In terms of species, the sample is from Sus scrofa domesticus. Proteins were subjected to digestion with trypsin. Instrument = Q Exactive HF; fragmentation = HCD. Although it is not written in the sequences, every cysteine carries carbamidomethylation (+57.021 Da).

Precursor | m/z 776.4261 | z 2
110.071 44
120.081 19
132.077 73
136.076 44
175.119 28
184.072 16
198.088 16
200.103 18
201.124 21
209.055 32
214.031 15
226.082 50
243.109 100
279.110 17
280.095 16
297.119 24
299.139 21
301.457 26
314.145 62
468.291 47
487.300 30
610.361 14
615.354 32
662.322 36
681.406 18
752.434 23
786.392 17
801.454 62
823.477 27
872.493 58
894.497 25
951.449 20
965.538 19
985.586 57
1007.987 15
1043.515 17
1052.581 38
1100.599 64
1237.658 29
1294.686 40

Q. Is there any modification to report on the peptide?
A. No reportable modification.

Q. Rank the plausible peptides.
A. EVASLSAAAAAAAPPVR [high]

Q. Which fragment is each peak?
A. y1 = 175.12, y4 = 468.29, y6 = 610.36, y7 = 681.41, y8 = 752.43, y9 = 823.48, y11 = 965.54, y12 = 1052.58, a2 = 201.12
Likely interfering peptide: NQALNTDNYGHDLASVQALQR, charge 3, m/z 776.72; its peaks: b2 = 243.11, b3 = 314.15, y4 = 487.30, y5 = 615.35, y7 = 801.45, y8 = 872.49, y10 = 1100.60, y11 = 1237.66, y12 = 1294.69